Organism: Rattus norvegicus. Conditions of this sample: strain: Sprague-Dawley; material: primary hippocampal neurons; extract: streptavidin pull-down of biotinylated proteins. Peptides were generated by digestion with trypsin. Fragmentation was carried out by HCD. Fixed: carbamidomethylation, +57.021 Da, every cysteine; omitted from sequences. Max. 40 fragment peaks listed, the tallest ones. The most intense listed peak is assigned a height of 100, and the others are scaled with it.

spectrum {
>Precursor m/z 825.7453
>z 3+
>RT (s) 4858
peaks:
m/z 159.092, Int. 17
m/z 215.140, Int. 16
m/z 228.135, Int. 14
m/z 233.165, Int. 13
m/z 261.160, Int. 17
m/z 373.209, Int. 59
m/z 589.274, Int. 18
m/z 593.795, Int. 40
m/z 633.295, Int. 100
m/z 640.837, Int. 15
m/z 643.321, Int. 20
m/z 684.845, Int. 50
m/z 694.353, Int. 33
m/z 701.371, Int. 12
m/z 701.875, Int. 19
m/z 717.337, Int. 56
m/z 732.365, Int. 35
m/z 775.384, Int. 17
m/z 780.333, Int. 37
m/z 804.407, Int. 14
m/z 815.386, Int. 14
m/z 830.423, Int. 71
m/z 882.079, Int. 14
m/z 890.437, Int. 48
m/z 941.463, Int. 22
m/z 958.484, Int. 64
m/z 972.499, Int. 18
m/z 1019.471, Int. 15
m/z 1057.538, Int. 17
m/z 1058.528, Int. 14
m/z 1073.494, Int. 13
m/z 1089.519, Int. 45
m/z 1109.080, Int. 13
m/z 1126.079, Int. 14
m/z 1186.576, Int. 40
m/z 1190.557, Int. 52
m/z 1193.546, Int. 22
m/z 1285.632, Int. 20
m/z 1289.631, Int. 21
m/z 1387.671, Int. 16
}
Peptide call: ITELDKDLEEVTMQLQDTPEK, probability 99%
Modified residues: none
Calculated monoisotopic mass: 2474.2098 Da
Precursor mass error: +1.7 ppm
Intensity explained: 53%
Bond coverage: 10 of 20
Species: Rattus norvegicus
Observed mass: 2474.214 Da
Order not fixed by the main ion series: I1-T2, E3-E9, D17-T18, P19-K21
Peak identities: 215.14 b(2), 373.21 y(3), 589.27 y(5), 593.80 b(10)^2, 643.32 b(11)^2, 684.85 b(12)-H2O^2, 717.34 y(6), 830.42 y(7), 941.46 y(8)-NH3, 958.48 y(8), 1057.54 b(9), 1089.52 y(9), 1186.58 b(10), 1190.56 y(10), 1285.63 b(11), 1289.63 y(11)